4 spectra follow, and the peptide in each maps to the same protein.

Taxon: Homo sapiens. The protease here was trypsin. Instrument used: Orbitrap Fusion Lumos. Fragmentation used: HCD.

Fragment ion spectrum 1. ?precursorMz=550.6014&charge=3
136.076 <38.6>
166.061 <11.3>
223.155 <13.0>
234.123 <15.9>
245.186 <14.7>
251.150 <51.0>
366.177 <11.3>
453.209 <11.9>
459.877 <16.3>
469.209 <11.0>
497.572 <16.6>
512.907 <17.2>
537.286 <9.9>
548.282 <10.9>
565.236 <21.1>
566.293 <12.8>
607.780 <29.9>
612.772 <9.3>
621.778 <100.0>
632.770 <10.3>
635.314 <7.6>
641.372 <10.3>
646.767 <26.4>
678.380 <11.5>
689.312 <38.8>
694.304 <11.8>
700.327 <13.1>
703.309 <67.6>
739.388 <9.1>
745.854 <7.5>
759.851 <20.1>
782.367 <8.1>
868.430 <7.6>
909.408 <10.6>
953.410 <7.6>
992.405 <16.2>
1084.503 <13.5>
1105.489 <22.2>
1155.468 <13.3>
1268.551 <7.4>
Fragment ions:
y2+ +LI: 245.19
y6+: 739.39
y7+ +E: 868.43
y9+ +SE: 1084.50
y12++ +DSI: 700.33
y13+++ +H: 512.91
b2+ +LH: 251.15
b3+ +D: 366.18
b4+ +S: 453.21
b5+ +I: 566.29
b7+ +SE: 782.37
b10+ +EGH: 1105.49
b11++ +H: 621.78
b12++ +Y: 703.31
b13++ +L: 759.85
b5-H2O+: 548.28
b6-H2O+: 635.31
b11-H2O++: 612.77
b12-H2O++: 694.30
a2+: 223.16
Y immonium: 136.08
Peptide: LHDSISEEGHHYLI - 99%

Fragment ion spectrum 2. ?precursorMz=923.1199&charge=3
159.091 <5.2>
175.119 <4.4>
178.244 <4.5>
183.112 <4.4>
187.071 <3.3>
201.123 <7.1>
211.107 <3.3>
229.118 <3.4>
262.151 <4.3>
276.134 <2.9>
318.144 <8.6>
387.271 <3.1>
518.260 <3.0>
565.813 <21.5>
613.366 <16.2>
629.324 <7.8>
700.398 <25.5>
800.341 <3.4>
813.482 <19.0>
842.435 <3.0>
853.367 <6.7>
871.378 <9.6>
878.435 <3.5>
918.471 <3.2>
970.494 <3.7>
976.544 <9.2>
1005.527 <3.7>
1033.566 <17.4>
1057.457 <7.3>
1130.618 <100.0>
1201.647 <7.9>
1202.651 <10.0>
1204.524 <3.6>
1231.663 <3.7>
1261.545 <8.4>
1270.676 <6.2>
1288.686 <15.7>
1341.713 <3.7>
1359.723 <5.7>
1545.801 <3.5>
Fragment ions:
y1+ +R: 175.12
y3+ +VL: 387.27
y5+ +PE: 613.37
y6+ +S: 700.40
y7+ +L: 813.48
y8+ +Y: 976.54
y9+ +G: 1033.57
y10+ +P: 1130.62
y10++: 565.81
y11+ +T: 1231.66
y12+ +G: 1288.69
y13+ +A: 1359.72
b2+ +EV: 229.12
b7+: 800.34
b8+ +A: 871.38
b9+ +W: 1057.46
b10+ +F: 1204.52
b11+ +G: 1261.55
y12-H2O+: 1270.68
y13-H2O+: 1341.71
y15-H2O+: 1545.80
b2-H2O+: 211.11
b8-H2O+: 853.37
a2+: 201.12
EG internal: 187.07
GFA internal: 276.13
PGY internal: 318.14
PGYLS internal: 518.26
W immonium: 159.09
Peptide: EVEGEQQAWFGFAGTPGYLSPEVLR - 99%

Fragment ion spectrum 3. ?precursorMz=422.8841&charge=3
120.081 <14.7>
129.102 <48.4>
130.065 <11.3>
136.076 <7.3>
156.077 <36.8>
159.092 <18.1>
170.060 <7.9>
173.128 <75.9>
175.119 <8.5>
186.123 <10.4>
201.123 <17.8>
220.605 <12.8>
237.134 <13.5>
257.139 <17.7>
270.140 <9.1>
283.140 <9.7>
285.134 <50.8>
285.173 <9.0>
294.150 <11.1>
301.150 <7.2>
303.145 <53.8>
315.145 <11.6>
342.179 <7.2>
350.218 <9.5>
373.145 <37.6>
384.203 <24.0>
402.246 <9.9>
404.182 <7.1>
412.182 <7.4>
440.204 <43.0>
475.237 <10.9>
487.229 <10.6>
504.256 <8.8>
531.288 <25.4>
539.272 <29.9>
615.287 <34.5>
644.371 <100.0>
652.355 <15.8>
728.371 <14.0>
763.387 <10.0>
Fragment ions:
y1+ +H: 156.08
y2+ +F: 303.15
y3+ +H: 440.20
y3++: 220.61
y4+ +V: 539.27
y4++: 270.14
y5+ +I: 652.36
b3+ +DGK: 301.15
b4+ +W: 487.23
b5+ +Q: 615.29
b6+ +I: 728.37
y2-H2O+: 285.13
y6-NH3+: 763.39
y7-NH3++: 475.24
b3-H2O+: 283.14
IVH internal: 350.22
VHF internal: 384.20
F immonium: 120.08
W immonium: 159.09
Peptide: DGKWQIVHFH - 99%

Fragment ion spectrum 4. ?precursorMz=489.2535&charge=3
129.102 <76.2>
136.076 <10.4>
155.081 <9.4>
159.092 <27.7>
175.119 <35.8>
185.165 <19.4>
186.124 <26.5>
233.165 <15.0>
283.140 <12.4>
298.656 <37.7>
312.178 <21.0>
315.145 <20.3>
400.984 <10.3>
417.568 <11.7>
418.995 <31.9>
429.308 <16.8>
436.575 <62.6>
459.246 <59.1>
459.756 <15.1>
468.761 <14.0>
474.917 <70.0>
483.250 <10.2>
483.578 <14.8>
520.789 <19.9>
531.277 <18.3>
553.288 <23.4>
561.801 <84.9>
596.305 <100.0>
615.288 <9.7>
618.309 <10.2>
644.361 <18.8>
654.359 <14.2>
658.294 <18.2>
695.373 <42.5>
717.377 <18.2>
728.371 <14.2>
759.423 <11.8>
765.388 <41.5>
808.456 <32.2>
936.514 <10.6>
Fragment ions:
y1+ +R: 175.12
y2+ +H: 312.18
y3+ +F: 459.25
y4+ +H: 596.31
y4++: 298.66
y5+ +V: 695.37
y6+ +I: 808.46
y7+ +Q: 936.51
y7++: 468.76
y8++ +W: 561.80
y9+++ +K: 417.57
y10++ +G: 654.36
y10+++: 436.58
b5+: 658.29
y8-NH3++: 553.29
parent-H2O+++: 483.25
parent-NH3+++: 483.58
GK internal: 186.12
WQ internal: 315.15
W immonium: 159.09
Peptide: [Carbamyl]-DGKWQIVHFHR - 85%; else anything else - 15%

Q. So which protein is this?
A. Calcium/calmodulin-dependent protein kinase type II subunit alpha (CAMK2A, Q9UQM7).

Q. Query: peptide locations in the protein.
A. LHDSISEEGHHYLI (75-88), EVEGEQQAWFGFAGTPGYLSPEVLR (162-186), DGKWQIVHFH (459-468), DGKWQIVHFHR (459-469).

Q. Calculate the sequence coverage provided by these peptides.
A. Coverage = 50/478 residues = 10%.